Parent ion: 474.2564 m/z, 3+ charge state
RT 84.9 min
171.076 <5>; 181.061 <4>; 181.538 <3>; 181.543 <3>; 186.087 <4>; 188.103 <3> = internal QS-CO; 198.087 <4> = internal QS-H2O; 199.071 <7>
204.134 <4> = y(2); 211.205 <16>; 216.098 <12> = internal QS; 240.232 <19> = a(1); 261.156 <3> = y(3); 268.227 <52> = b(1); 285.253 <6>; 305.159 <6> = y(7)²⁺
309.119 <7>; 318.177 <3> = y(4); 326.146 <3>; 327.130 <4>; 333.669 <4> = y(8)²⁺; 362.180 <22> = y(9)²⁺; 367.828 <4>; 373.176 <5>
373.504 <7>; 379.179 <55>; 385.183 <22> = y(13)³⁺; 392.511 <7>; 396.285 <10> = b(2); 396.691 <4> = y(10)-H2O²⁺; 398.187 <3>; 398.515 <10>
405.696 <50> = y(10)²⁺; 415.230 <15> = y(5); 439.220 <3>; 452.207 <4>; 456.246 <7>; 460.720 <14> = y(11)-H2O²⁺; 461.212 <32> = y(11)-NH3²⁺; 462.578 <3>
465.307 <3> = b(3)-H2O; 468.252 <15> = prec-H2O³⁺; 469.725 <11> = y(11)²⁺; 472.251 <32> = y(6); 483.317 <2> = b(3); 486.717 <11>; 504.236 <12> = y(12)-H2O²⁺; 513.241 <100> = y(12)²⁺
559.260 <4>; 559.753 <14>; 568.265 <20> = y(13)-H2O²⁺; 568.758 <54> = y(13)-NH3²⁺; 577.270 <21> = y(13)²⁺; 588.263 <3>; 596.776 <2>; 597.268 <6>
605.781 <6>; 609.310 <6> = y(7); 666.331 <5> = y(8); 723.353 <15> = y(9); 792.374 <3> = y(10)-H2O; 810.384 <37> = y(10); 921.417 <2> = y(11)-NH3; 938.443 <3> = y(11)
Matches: {"[Myristoyl]-GQSQSGGHGPGGGK": 0.85}
Modified residues: myristoylation on the N-terminus | Precursor error: +0.2 ppm | Backbone bonds with an ion: 12 of 13 | Order not fixed by the main ion series: G13-K14

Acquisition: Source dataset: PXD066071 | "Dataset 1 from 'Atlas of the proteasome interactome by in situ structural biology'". The sample material stems from Homo sapiens. Digested with trypsin. Acquisition was done on Orbitrap Eclipse.